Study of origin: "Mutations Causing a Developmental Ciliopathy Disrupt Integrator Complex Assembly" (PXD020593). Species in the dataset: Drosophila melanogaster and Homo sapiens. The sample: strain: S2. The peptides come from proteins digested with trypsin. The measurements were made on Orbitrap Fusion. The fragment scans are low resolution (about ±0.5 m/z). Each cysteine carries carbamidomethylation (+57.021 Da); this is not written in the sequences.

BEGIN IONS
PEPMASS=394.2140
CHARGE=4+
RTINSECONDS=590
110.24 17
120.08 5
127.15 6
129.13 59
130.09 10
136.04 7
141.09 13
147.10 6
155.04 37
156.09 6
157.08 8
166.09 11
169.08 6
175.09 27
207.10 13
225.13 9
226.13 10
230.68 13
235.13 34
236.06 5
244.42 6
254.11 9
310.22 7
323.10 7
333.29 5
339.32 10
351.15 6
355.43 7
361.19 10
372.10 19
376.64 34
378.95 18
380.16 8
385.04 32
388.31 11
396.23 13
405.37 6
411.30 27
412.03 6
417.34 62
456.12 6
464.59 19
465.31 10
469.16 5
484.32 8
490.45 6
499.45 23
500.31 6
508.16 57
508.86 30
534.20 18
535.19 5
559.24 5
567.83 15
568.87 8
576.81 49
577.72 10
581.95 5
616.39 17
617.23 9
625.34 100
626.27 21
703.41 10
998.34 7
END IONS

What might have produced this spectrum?
APGVPHSHTRPYVR
Reliability: near certain

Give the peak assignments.
175.09 y1+, 534.20 y4+, 396.23 y6++, 464.59 y7++, 508.16 y8++, 339.32 y8+++, 576.81 y9++, 385.04 y9+++, 625.34 y10++, 417.34 y10+++, 703.41 y12++, 169.08 b2+, 226.13 b3+, 559.24 b6+, 157.08 y1-H2O+, 499.45 y8-H2O++, 567.83 y9-H2O++, 616.39 y10-H2O++, 141.09 a2+, 110.24 H immonium, 136.04 Y immonium, 535.19 y4+ 13C

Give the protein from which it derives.
Large ribosomal subunit protein eL18 (RpL18, Q9VS34, Drosophila melanogaster), residues 155 to 168.

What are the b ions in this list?
b2, b3 and b6.